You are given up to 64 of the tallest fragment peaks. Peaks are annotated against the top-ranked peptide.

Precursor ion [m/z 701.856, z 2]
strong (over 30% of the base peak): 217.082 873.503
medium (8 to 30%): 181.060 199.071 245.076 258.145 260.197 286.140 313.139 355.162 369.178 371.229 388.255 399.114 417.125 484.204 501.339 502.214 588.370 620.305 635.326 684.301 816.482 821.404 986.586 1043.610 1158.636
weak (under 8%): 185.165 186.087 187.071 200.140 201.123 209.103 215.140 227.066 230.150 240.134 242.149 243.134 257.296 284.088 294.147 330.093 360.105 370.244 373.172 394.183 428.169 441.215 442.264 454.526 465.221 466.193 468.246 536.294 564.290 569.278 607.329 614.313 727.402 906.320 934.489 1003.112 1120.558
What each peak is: 201.12 = int. LS, 217.08 = a2, 227.07 = b2-H2O, 242.15 = int. LQ, 245.08 = b2, 260.20 = y2, 286.14 = int. N(+0.98)GI, 360.11 = b3, 370.24 = y3-H2O, 371.23 = y3-NH3, 373.17 = int. GDLS, 388.26 = y3, 399.11 = b4-H2O, 417.13 = b4, 442.26 = int. LSLQ, 501.34 = y4, 588.37 = y5, 816.48 = y7, 873.50 = y8, 986.59 = y9, 1043.61 = y10, 1158.64 = y11
Candidates, best first: {"DEN(+0.98)GIGDLSLQLK": "confident"}
PTMs: deamidation on N3
Molecular formula: C59H99N15O24
Cleavages seen: 9 of 12
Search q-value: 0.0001
Organism: Chlorobaculum tepidum
Observed mass: 1401.697 Da
Residues the ladder does not order: D1-E2, D7-L8, L12-K13

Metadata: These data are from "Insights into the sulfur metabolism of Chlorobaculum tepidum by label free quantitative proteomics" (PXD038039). The sample analysed here came from Chlorobaculum tepidum TLS. Experimental condition: material: whole cell lysate; time: 40 hours post incubation. Enzyme used for proteolysis: trypsin. Precursors were fragmented using HCD.